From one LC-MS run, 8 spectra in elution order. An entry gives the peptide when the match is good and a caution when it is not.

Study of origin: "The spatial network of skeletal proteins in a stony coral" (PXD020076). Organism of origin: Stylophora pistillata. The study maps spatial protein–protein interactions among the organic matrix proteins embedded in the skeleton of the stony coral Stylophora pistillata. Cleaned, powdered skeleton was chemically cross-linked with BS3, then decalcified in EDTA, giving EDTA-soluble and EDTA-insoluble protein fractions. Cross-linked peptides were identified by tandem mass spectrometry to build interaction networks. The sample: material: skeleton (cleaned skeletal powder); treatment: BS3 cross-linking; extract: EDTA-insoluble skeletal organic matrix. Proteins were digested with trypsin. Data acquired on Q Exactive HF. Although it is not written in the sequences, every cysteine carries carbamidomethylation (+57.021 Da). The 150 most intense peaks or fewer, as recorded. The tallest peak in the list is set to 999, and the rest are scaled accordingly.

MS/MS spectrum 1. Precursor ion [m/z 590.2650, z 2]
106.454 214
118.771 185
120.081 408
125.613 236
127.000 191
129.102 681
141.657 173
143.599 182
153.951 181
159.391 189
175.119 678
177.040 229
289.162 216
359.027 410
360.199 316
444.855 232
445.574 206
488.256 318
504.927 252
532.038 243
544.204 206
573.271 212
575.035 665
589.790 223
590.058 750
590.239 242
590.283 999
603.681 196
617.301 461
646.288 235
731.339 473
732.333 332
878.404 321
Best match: ADNFNEQANR selected as M+1, almost certain
Annotation: 120.081 imm F | 175.119 y1 | 289.162 y2 | 360.199 y3 | 488.256 y4 | 617.301 y5 | 731.339 y6 | 878.404 y7

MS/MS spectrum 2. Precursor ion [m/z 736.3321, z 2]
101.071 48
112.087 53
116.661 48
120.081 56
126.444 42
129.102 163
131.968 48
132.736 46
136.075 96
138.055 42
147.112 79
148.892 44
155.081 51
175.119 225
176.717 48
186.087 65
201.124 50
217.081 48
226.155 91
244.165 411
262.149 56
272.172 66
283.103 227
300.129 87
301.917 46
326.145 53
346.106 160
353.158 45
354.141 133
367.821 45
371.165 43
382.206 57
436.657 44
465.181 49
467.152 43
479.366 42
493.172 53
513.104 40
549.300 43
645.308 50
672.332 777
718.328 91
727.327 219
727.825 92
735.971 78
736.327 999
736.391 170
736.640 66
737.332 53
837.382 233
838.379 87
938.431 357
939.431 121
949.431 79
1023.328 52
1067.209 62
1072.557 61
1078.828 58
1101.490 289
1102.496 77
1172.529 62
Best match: QGNAYTGW(diox)NSVSR, highly likely
Annotation: 101.071 a1 | 112.087 imm R-NH3 | 136.075 imm Y | 175.119 y1 | 186.087 b2 | 262.149 y2 | 283.103 b3-NH3 | 300.129 b3 | 353.158 b4-H2O | 354.141 b4-NH3 | 371.165 b4 | 727.327 precursor-H2O^2 | 727.825 precursor-H2O^2 M+1 | 736.327 precursor^2 | 837.382 y7 | 838.379 y7 M+1 | 938.431 y8 | 939.431 y8 M+1 | 1101.490 y9 | 1102.496 y9 M+1 | 1172.529 y10

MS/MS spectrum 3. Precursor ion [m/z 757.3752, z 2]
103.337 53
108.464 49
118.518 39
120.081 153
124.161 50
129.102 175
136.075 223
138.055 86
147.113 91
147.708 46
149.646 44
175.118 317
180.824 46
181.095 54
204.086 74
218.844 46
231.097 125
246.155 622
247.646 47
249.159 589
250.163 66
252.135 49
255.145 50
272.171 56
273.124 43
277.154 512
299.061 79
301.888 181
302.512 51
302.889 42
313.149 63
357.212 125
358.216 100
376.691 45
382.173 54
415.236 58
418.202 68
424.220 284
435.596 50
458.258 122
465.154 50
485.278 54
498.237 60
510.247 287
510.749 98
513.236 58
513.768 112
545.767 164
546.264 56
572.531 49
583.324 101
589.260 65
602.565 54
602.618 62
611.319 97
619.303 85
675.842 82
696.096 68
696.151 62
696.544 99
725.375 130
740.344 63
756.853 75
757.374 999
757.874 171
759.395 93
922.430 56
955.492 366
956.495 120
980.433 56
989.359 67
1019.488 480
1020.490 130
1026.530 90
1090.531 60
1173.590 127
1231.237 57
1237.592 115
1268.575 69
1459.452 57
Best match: YIFAPTQM(ox)KGN(deam)AR, almost certain
Annotation: 120.081 imm F | 136.075 imm Y | 175.118 y1 | 246.155 y2 | 249.159 a2 | 250.163 a2 M+1 | 277.154 b2 | 418.202 y4 | 424.220 b3 | 510.247 y9^2 | 510.749 y9^2 M+1 | 513.768 y10-CH4SO^2 | 545.767 y10^2 | 546.264 y10^2 M+1 | 619.303 y11^2 | 675.842 y12^2 | 725.375 precursor-CH4SO^2 | 757.374 precursor^2 | 757.874 precursor^2 M+1 | 922.430 y8 | 955.492 y9-CH4SO | 956.495 y9-CH4SO M+1 | 1019.488 y9 | 1020.490 y9 M+1 | 1026.530 y10-CH4SO | 1090.531 y10 | 1173.590 y11-CH4SO | 1237.592 y11

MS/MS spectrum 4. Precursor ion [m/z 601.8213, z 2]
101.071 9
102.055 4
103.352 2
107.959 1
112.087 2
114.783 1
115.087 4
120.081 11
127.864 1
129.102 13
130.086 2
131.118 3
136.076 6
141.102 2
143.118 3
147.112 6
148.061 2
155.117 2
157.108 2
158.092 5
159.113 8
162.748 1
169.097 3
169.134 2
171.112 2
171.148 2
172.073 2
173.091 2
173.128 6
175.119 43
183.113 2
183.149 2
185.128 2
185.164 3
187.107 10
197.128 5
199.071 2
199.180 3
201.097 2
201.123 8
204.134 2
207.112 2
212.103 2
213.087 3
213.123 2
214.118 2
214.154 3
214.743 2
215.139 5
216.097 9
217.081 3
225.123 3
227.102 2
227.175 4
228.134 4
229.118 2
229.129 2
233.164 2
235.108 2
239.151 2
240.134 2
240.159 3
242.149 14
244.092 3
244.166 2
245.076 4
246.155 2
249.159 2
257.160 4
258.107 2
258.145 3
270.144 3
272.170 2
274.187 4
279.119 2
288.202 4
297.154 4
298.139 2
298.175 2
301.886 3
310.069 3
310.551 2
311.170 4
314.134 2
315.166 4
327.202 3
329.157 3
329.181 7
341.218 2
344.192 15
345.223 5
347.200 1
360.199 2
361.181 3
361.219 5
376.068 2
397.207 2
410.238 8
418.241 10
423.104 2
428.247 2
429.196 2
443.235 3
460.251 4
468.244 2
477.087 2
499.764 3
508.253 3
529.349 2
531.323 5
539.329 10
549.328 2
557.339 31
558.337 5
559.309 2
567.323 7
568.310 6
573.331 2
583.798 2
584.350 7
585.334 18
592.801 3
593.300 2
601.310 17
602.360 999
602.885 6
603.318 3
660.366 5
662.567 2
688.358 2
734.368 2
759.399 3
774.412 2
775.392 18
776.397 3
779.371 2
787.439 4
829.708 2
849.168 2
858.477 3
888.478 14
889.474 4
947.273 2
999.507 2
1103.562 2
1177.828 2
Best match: VSQIN(deam)EIGSVR, almost certain
Annotation: 101.071 imm Q | 102.055 imm E | 112.087 imm R-NH3 | 157.108 y1-H2O | 158.092 y1-NH3 | 159.113 a2 | 169.097 b2-H2O | 175.119 y1 | 187.107 b2 | 240.134 internal IGS-H2O | 257.160 y2-NH3 | 258.145 internal IGS | 274.187 y2 | 297.154 b3-H2O | 298.139 b3-NH3 | 311.170 internal SQI-H2O | 315.166 b3 | 329.181 internal SQI | 344.192 y3-NH3 | 361.219 y3 | 410.238 b4-H2O | 418.241 y4 | 428.247 b4 | 499.764 y9-H2O^2 | 531.323 y5 | 660.366 y6 | 775.392 y7 | 776.397 y7 M+1 | 888.478 y8 | 889.474 y8 M+1 | 999.507 y9-NH3 | 1103.562 y10

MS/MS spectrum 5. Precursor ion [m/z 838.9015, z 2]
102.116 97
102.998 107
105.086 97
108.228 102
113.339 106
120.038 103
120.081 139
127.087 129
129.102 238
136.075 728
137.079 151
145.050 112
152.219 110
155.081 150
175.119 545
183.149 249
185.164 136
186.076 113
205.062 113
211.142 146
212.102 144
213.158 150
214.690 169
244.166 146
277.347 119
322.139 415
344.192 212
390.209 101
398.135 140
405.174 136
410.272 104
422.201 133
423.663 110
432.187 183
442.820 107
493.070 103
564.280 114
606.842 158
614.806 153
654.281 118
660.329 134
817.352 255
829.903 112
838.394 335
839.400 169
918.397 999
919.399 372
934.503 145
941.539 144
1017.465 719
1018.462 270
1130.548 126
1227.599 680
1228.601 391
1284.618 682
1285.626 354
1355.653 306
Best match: TGYAGPIVTYM(diox)TSQR, highly likely
Annotation: 127.087 internal GP-CO | 136.075 imm Y | 137.079 imm Y M+1 | 155.081 internal GP | 175.119 y1 | 183.149 internal PI-CO | 185.164 internal IV-CO | 211.142 internal PI | 213.158 internal IV | 322.139 b3 | 390.209 y3 | 432.187 b5-H2O | 654.281 y5 | 660.329 b7 | 817.352 y6 | 829.903 precursor-H2O^2 | 918.397 y7 | 919.399 y7 M+1 | 1017.465 y8 | 1018.462 y8 M+1 | 1130.548 y9 | 1227.599 y10 | 1228.601 y10 M+1 | 1284.618 y11 | 1285.626 y11 M+1 | 1355.653 y12

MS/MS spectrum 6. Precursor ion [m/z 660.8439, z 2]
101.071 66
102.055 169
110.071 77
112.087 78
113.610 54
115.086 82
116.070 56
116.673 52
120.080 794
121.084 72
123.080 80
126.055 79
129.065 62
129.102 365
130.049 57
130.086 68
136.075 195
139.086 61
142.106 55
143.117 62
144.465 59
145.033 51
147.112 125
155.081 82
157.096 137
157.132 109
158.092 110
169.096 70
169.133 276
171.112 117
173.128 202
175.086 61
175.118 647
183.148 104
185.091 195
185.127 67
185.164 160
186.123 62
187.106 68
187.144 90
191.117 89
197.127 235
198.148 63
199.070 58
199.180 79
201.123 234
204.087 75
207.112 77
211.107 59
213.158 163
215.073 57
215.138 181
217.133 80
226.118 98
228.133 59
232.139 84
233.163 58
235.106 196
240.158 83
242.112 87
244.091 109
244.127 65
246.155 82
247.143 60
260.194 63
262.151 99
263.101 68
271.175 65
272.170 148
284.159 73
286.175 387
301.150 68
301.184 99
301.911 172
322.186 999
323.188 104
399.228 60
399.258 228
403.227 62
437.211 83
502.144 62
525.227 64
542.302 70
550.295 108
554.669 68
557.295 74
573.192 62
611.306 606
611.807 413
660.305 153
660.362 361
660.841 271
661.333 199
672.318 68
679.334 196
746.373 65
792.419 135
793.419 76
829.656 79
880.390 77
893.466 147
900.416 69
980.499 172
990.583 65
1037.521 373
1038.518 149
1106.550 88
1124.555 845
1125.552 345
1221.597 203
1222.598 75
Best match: VPSGSTLELDFR, more likely than not
Annotation: 102.055 imm E | 112.087 imm R-NH3 | 120.080 imm F | 121.084 imm F M+1 | 157.096 internal PS-CO | 158.092 y1-NH3 | 169.133 a2 | 175.118 y1 | 185.091 internal PS | 187.144 internal TL-CO | 197.127 b2 | 215.138 internal TL | 235.106 internal DF-CO | 242.112 internal PSG | 263.101 internal DF | 284.159 b3 | 322.186 y2 | 323.188 y2 M+1 | 437.211 y3 | 550.295 y4 | 611.306 y11^2 | 611.807 y11^2 M+1 | 660.841 precursor^2 | 679.334 y5 | 792.419 y6 | 793.419 y6 M+1 | 893.466 y7 | 980.499 y8 | 1037.521 y9 | 1038.518 y9 M+1 | 1106.550 y10-H2O | 1124.555 y10 | 1125.552 y10 M+1 | 1221.597 y11 | 1222.598 y11 M+1

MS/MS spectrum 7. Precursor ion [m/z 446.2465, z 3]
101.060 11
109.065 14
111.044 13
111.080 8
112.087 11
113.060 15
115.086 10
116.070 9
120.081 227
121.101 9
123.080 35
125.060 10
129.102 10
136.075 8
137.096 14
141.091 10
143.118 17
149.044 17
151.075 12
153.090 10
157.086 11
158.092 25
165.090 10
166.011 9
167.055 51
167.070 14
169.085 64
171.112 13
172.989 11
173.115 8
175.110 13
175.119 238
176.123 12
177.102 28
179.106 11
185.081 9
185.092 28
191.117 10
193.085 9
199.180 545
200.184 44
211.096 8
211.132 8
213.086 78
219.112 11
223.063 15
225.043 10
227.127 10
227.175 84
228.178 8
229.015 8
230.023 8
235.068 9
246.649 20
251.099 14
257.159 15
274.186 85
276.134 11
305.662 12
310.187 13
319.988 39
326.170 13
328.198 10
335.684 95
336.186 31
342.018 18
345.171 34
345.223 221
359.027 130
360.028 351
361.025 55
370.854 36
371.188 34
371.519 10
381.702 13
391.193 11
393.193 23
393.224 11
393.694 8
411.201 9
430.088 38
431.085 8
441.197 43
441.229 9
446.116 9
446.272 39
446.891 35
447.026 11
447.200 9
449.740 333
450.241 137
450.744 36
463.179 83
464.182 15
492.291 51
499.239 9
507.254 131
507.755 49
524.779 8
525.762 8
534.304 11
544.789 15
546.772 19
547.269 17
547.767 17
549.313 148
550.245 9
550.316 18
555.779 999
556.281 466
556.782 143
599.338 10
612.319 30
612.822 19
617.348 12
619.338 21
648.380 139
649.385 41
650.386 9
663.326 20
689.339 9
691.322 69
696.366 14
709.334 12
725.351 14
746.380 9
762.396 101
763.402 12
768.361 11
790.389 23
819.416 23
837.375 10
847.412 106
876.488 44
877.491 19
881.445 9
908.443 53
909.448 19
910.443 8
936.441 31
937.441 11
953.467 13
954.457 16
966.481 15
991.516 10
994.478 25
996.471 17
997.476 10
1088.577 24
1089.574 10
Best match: IIPDIDVGFAVR, carrying a sodium ion in place of a proton (+21.982 Da) at an undetermined site, highly likely
Annotation: 112.087 imm R-NH3 | 120.081 imm F | 143.118 internal AV-CO | 158.092 y1-NH3 | 171.112 internal AV | 173.115 y3^2 | 175.119 y1 | 176.123 y1 M+1 | 185.092 internal PD-CO | 191.117 internal FA-CO | 199.180 a2 | 200.184 a2 M+1 | 213.086 internal PD | 219.112 internal FA | 227.175 b2 | 228.178 b2 M+1 | 246.649 y4^2 | 251.099 internal ID(na) | 257.159 y2-NH3 | 274.186 y2 | 276.134 internal GFA | 326.170 internal IPD | 328.198 y3-NH3 | 345.223 y3 | 370.854 y10^3 | 371.188 y10^3 M+1 | 371.519 y10^3 M+2 | 441.229 y8-NH3^2 | 449.740 y8^2 | 450.241 y8^2 M+1 | 450.744 y8^2 M+2 | 463.179 internal PDID(na) | 464.182 internal PDID(na) M+1 | 492.291 y4 | 507.254 y9^2 | 507.755 y9^2 M+1 | 546.772 y10-H2O^2 | 547.269 y10-H2O^2 M+1 | 547.767 y10-H2O^2 M+2 | 549.313 y5 | 550.316 y5 M+1 | 555.779 y10^2 | 556.281 y10^2 M+1 | 556.782 y10^2 M+2 | 612.319 y11^2 | 612.822 y11^2 M+1 | 648.380 y6 | 649.385 y6 M+1 | 650.386 y6 M+2 | 689.339 b6 | 768.361 y7-NH3 | 881.445 y8-NH3 | 996.471 y9-NH3 | 997.476 y9-NH3 M+1

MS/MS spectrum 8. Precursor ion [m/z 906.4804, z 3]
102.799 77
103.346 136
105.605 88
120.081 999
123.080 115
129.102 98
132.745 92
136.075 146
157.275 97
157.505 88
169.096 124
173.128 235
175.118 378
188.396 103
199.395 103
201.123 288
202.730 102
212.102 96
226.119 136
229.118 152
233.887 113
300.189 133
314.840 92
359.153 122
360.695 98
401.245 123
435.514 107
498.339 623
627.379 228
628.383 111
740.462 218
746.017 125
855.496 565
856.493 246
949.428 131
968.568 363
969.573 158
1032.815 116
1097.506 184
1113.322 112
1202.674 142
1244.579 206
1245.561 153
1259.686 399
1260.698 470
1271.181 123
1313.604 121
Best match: SLVENPNDDLFLVGSFLDLEPLLR selected as M+2, almost certain
Annotation: 120.081 imm F | 173.128 a2 | 175.118 y1 | 201.123 b2 | 212.102 internal NP | 229.118 internal VE | 300.189 b3 | 498.339 y4 | 627.379 y5 | 628.383 y5 M+1 | 740.462 y6 | 855.496 y7 | 856.493 y7 M+1 | 968.568 y8 | 969.573 y8 M+1 | 1097.506 b10 | 1202.674 y10 | 1244.579 b11 | 1259.686 y11 | 1260.698 y11 M+1